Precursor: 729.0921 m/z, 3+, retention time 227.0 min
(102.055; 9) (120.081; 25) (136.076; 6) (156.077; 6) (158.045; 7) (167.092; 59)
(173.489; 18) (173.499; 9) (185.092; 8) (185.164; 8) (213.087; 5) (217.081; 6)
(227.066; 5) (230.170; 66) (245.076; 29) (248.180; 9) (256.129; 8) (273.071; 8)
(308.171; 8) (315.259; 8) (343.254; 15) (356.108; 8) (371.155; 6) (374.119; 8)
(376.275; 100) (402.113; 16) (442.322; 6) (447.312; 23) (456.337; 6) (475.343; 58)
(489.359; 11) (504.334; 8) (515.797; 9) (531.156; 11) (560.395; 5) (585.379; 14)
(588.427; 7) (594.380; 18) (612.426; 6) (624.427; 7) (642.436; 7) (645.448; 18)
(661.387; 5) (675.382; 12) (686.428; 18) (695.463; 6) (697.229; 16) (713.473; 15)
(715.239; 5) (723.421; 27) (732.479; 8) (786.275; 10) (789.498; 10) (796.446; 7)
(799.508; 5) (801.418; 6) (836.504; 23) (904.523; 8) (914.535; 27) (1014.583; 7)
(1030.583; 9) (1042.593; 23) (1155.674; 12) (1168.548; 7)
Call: (tmt)-LLETIDQLH(cam)LEFAK(tmt)
Match probability: 90%
Mods: a TMT 6/10/11-plex tag on the N-terminus, carbamidomethylation on H9 and a TMT 6/10/11-plex tag on K14
Formula: C95[13C]8H167N21[15N]2O28
Theoretical neutral mass: 2184.2560 Da
Intensity explained: 49%
Bond coverage: 13 of 13
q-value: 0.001
From protein: Actinin alpha 2 (ACTN2, A0A8D1QD64)
Protein's organism: Sus scrofa
Observed mass: 2184.254 Da
Residues whose order the peaks leave open: none
Assignments: {"y1": 376.275, "y2": 447.312, "y3": 594.380, "y4": 723.421, "y5": 836.504, "y6": 1030.583, "y6++": 515.797, "b1": 343.254, "b2": 456.337, "b3": 585.379, "b4": 686.428, "b5": 799.508, "b6": 914.535, "b7": 1042.593, "b8": 1155.674, "b9++": 675.382, "b11++": 796.446, "a1": 315.259, "int LH(cam)": 308.171, "immonium E": 102.055, "immonium F": 120.081, "cleaved tag": 230.170}

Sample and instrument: The sample was taken from Sus scrofa domesticus. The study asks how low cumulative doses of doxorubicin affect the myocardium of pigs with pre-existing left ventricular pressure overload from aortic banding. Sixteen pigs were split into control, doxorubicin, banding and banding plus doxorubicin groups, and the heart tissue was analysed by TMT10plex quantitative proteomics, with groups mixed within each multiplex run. Conditions of this sample: strain: Large White; material: myocardial tissue. The protease used was trypsin. The instrument in this experiment was Orbitrap Fusion; ions were fragmented by HCD.